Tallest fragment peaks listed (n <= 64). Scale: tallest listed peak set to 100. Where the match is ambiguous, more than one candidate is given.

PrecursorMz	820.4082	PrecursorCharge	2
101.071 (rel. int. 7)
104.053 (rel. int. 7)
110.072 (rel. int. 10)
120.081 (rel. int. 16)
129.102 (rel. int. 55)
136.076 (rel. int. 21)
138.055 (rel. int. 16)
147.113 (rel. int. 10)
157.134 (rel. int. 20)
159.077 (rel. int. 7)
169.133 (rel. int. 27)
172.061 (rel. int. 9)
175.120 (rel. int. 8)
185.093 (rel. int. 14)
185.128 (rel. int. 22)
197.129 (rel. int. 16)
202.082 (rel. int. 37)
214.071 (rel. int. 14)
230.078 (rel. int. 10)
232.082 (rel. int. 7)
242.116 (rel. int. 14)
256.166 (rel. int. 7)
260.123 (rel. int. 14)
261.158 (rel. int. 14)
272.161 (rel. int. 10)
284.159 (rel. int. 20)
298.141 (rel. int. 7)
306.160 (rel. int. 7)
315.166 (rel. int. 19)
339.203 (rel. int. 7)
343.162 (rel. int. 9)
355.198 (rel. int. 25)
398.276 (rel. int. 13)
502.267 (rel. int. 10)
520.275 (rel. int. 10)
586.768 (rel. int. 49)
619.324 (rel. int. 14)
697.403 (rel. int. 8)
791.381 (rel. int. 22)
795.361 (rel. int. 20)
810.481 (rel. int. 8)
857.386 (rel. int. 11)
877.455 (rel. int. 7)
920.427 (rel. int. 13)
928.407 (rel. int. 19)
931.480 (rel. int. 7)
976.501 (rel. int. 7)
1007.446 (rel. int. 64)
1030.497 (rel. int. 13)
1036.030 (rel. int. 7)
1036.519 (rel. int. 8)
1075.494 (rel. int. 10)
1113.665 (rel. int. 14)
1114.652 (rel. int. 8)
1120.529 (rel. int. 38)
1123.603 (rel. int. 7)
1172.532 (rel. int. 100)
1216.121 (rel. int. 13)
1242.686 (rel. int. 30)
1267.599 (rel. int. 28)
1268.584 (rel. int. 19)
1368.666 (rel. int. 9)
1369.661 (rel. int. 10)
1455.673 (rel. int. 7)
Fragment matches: y1 +R = 175.120 | y2 +M = 306.160 | y5 +ALE = 619.324 | y7 +GD = 791.381 | y8 +E = 920.427 | y9 +S = 1007.446 | y10 +I = 1120.529 | y11 +F = 1267.599 | b2 +SA = 159.077 | b3 +T = 260.123 | b5 +LF = 520.275 | b3-H2O = 242.116 | b4-H2O = 355.198 | b5-H2O = 502.267 | Imm-M = 104.053 | Imm-F = 120.081
Peptide call: SATLFISEGDALEMR
Confidence: secure, 99%
Elemental formula: C70H114N18O25S | Mass error: +5.8 ppm | Cleavages seen: 10 of 14 | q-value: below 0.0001

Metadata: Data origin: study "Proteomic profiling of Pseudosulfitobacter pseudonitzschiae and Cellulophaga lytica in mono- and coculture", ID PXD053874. Organisms in this study: Cellulophaga lytica and Pseudosulfitobacter pseudonitzschiae. Sample conditions: material: cells from agar colonies; medium: RMAR agar (1.2% agar). The protein sample was treated with trypsin for digestion. Mass spectrometer: Orbitrap Exploris 480. Fragmentation method: HCD.